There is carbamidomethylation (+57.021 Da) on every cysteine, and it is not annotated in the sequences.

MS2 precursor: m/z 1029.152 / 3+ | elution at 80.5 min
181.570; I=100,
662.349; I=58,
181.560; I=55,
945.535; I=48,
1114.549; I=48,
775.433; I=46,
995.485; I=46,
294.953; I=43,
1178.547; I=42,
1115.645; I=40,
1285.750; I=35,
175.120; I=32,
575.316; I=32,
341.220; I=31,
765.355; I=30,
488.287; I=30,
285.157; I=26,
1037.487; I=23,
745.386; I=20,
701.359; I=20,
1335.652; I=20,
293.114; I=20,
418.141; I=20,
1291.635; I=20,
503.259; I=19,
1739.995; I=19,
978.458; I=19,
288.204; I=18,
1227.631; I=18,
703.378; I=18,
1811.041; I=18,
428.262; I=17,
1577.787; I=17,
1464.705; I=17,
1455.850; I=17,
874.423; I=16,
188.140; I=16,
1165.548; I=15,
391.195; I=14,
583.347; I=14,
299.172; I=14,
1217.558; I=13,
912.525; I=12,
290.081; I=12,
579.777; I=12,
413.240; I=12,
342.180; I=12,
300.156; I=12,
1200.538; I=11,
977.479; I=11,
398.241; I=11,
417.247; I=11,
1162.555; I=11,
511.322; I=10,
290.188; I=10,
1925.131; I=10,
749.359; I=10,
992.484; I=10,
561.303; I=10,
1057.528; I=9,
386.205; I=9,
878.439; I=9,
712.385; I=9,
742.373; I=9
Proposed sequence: CEQWYSEQLNK[Acetyl]LEK[Acetyl]QYELEAQER (speculative)
Precursor neutral mass: 3084.434 Da
Labelled peaks:
181.570; I=100 <unknown>,
662.349; I=58 <unknown>,
181.560; I=55 <unknown>,
945.535; I=48 <unknown>,
1114.549; I=48 <unknown>,
775.433; I=46 <unknown>,
995.485; I=46 <unknown>,
294.953; I=43 <unknown>,
1178.547; I=42 <unknown>,
1115.645; I=40 <unknown>,
1285.750; I=35 <unknown>,
175.120; I=32 <y1>,
575.316; I=32 <unknown>,
341.220; I=31 <unknown>,
765.355; I=30 <unknown>,
488.287; I=30 <unknown>,
285.157; I=26 <unknown>,
1037.487; I=23 <y8>,
745.386; I=20 <y6>,
701.359; I=20 <unknown>,
1335.652; I=20 <y10>,
293.114; I=20 <unknown>,
418.141; I=20 <b3>,
1291.635; I=20 <unknown>,
503.259; I=19 <y4>,
1739.995; I=19 <unknown>,
978.458; I=19 <unknown>,
288.204; I=18 <unknown>,
1227.631; I=18 <unknown>,
703.378; I=18 <unknown>,
1811.041; I=18 <unknown>,
428.262; I=17 <unknown>,
1577.787; I=17 <y12>,
1464.705; I=17 <y11>,
1455.850; I=17 <unknown>,
874.423; I=16 <y7>,
188.140; I=16 <unknown>,
1165.548; I=15 <y9>,
391.195; I=14 <unknown>,
583.347; I=14 <unknown>,
299.172; I=14 <unknown>,
1217.558; I=13 <unknown>,
912.525; I=12 <unknown>,
290.081; I=12 <b2>,
579.777; I=12 <unknown>,
413.240; I=12 <unknown>,
342.180; I=12 <unknown>,
300.156; I=12 <unknown>,
1200.538; I=11 <unknown>,
977.479; I=11 <unknown>,
398.241; I=11 <unknown>,
417.247; I=11 <unknown>,
1162.555; I=11 <unknown>,
511.322; I=10 <unknown>,
290.188; I=10 <unknown>,
1925.131; I=10 <unknown>,
749.359; I=10 <unknown>,
992.484; I=10 <unknown>,
561.303; I=10 <unknown>,
1057.528; I=9 <unknown>,
386.205; I=9 <unknown>,
878.439; I=9 <unknown>,
712.385; I=9 <unknown>,
742.373; I=9 <unknown>

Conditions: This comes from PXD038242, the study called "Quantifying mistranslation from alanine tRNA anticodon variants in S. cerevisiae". The analysed material came from Saccharomyces cerevisiae. Recorded for this sample: material: cells; medium: medium lacking leucine and uracil. Cleaved with trypsin. Instrument used: Orbitrap Eclipse. Fragmentation used: HCD.